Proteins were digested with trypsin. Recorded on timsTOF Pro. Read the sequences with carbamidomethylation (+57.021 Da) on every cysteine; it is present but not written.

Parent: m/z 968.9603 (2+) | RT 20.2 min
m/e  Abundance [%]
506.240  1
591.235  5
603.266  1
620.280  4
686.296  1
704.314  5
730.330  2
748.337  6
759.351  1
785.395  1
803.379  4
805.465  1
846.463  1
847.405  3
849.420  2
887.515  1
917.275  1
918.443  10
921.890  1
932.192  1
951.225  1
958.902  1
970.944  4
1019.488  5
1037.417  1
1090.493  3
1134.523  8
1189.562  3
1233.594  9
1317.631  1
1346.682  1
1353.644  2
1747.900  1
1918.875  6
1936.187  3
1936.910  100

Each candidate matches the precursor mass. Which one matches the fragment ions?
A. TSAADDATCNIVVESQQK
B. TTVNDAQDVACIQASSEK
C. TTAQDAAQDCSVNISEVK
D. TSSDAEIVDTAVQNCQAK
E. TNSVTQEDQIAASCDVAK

Option D: TSSDAEIVDTAVQNCQAK.

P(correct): 99%
Peak identities: 918.443 [y(8)]; 1233.594 [y(11)]; 1134.523 [y(10)]; 748.337 [y(6)]; 704.314 [b(7)]; 591.235 [b(6)]; 1019.488 [y(9)]; 803.379 [b(8)]; 620.280 [y(5)]; 847.405 [y(7)]; 1189.562 [b(12)]; 1090.493 [b(11)]; 603.266 [y(5)-NH3]; 1346.682 [y(12)]; 686.296 [b(7)-H2O]; 1317.631 [b(13)]; 506.240 [y(4)]